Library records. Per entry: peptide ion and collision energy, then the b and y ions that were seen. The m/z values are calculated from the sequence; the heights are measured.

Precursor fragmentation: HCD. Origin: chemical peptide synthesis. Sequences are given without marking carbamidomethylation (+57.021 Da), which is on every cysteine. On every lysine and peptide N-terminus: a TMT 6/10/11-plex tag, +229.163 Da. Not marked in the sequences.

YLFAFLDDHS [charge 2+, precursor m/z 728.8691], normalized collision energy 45
243.109 29 y2
358.136 6 y3
393.234 100 b1
473.163 2 y4
506.318 77 b2
586.247 1 y5
653.386 62 b3
724.423 52 b4
871.492 9 b5
1099.603 2 b7

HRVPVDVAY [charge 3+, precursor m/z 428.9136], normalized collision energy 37
182.081 15 y1
253.118 1 y2
262.169 3 b2^2
311.703 2 b3^2
360.229 2 b4^2
409.764 4 b5^2
467.277 100 b6^2
516.811 4 b7^2
523.330 1 b2
552.330 1 b8^2
933.547 6 b6

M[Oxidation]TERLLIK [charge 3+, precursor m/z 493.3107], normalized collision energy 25
245.184 12 y2^2
376.276 84 y1
382.202 84 b4^2
436.318 73 y5^2
438.744 14 b5^2
489.360 81 y2
495.286 19 b6^2
500.839 100 y6^2
551.363 29 y7^2
551.828 35 b7^2
602.444 40 y3
607.296 30 b3
715.528 54 y4